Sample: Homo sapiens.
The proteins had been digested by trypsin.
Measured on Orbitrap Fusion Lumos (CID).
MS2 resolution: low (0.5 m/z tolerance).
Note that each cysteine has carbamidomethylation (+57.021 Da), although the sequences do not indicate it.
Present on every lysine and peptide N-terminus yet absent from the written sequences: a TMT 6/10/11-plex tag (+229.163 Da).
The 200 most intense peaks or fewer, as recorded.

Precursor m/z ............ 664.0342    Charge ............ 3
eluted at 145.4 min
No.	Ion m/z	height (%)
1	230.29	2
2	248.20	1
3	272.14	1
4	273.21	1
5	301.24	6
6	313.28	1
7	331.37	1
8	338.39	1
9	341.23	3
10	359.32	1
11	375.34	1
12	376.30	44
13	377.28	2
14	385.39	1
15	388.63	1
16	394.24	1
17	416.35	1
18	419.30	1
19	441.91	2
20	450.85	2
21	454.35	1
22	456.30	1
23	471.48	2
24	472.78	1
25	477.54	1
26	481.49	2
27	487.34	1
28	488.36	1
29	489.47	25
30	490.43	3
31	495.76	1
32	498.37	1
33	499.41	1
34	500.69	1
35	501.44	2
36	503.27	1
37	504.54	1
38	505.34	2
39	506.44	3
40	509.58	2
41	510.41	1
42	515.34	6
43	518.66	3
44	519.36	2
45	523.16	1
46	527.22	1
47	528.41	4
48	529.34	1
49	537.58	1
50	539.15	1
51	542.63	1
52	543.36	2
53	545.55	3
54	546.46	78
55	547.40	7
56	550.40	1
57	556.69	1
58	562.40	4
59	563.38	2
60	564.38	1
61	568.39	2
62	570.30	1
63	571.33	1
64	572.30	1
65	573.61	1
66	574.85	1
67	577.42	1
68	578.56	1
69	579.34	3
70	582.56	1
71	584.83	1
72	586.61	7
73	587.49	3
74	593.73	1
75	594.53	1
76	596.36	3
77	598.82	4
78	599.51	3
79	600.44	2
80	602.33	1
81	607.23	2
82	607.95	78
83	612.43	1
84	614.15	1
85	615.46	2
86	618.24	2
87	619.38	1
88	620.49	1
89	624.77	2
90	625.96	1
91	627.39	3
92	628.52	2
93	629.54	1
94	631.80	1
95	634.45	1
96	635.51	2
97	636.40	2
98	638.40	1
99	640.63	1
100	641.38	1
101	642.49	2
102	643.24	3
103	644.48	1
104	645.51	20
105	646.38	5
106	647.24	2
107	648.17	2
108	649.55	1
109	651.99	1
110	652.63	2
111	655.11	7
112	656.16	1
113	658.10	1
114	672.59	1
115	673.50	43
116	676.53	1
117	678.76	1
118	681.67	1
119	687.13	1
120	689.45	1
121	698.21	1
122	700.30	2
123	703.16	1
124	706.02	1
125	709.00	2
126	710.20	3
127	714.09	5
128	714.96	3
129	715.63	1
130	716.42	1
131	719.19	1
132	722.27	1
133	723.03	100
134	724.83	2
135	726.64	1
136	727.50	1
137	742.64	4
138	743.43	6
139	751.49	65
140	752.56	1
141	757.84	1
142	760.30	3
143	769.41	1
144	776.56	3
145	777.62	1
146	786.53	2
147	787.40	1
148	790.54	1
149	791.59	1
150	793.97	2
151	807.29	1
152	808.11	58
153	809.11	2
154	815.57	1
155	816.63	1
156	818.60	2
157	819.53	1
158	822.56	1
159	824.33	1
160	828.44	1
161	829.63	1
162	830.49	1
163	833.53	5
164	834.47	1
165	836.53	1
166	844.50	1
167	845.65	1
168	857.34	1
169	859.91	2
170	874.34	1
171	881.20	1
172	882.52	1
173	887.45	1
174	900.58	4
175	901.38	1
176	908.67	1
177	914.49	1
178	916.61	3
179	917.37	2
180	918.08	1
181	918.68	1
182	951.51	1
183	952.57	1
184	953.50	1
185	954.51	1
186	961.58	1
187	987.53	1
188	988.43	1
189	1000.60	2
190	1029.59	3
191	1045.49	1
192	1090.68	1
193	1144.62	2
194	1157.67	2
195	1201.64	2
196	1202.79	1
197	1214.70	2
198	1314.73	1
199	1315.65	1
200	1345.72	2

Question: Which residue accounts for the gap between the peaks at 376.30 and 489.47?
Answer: Peak-to-peak difference 113.17; matches leucine or isoleucine (L/I), residue mass 113.08.

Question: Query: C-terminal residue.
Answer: That is lysine (K).

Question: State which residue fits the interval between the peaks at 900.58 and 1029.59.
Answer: Gap of 129.01 observed, consistent with residue mass 129.04 for glutamate (E).

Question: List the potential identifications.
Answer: APGMNSLEQGMVGLK (99%)

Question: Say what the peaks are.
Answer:
| m/z | ion |
|---|---|
| 301.24 | b1 |
| 376.30 | y1 |
| 377.28 | y1 isotope |
| 441.91 | b7-H2O 2+ |
| 471.48 | y2-H2O |
| 481.49 | y7 2+ |
| 489.47 | y2 |
| 490.43 | y2 isotope |
| 506.44 | b8-H2O 2+ |
| 515.34 | b8 2+ |
| 528.41 | y3-H2O |
| 529.34 | y3-H2O isotope |
| 546.46 | y3 |
| 547.40 | y3 isotope |
| 579.34 | b9 2+ |
| 598.82 | b10-H2O 2+ |
| 607.95 | b10 2+ |
| 645.51 | y4 |
| 646.38 | y4 isotope |
| 673.50 | b11 2+ |
| 723.03 | b12 2+ |
| 751.49 | b13 2+ |
| 776.56 | y5 |
| 777.62 | y5 isotope |
| 808.11 | b14 2+ |
| 833.53 | y6 |
| 834.47 | y6 isotope |
| 900.58 | b7 |
| 901.38 | b7 isotope |
| 1029.59 | b8 |
| 1214.70 | b10 |

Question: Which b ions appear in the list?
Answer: b1, b7, b8, b9, b10, b11, b12, b13 and b14.

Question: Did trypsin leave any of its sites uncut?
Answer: The peptide contains none.

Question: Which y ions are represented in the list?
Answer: y1, y2, y3, y4, y5, y6 and y7.